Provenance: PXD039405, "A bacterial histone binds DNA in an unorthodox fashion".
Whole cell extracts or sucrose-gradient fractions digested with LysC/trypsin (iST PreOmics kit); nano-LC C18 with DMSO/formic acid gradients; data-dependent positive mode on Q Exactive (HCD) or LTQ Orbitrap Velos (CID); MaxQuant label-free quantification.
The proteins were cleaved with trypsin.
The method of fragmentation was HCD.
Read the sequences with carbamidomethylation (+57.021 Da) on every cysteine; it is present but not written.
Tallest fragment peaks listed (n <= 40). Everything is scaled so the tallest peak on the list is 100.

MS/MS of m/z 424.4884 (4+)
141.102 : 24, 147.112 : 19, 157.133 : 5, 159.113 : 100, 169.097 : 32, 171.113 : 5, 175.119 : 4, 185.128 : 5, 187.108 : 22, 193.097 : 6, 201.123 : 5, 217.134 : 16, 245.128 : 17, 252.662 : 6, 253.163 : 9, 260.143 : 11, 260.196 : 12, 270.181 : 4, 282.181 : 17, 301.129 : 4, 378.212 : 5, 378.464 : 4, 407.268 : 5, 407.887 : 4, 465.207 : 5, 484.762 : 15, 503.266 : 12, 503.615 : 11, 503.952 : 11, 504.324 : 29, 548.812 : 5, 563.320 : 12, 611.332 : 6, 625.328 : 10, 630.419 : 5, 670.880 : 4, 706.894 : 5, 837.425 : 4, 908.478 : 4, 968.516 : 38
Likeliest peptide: SVPALMKPETHPFIK
P(correct): 99%
Lower-ranked matches: n/a
Theoretical neutral mass: 1693.9225 Da
Precursor mass error: +1.1 ppm
Bond coverage: 8 of 14
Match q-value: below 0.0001
Protein's organism: Bdellovibrio bacteriovorus
Residues the ladder does not order: S1-V2, P3-A4, L5-M6, P8-H11
Peak labels:
141.102 : 24 "?", 147.112 : 19 "y1", 157.133 : 5 "internal AL-CO", 159.113 : 100 "a2", 169.097 : 32 "b2-H2O", 171.113 : 5 "?", 175.119 : 4 "?", 185.128 : 5 "internal AL", 187.108 : 22 "b2", 193.097 : 6 "?", 201.123 : 5 "?", 217.134 : 16 "internal PF-CO", 245.128 : 17 "internal PF", 252.662 : 6 "y4^2", 253.163 : 9 "?", 260.143 : 11 "internal MK", 260.196 : 12 "y2", 270.181 : 4 "?", 282.181 : 17 "internal PAL", 301.129 : 4 "?", 378.212 : 5 "?", 378.464 : 4 "?", 407.268 : 5 "y3", 407.887 : 4 "?", 465.207 : 5 "internal PETH", 484.762 : 15 "y8^2", 503.266 : 12 "?", 503.615 : 11 "y13^3", 503.952 : 11 "y13^3 isotope", 504.324 : 29 "y4", 548.812 : 5 "y9^2", 563.320 : 12 "?", 611.332 : 6 "?", 625.328 : 10 "?", 630.419 : 5 "?", 670.880 : 4 "y11^2", 706.894 : 5 "?", 837.425 : 4 "?", 908.478 : 4 "?", 968.516 : 38 "y8"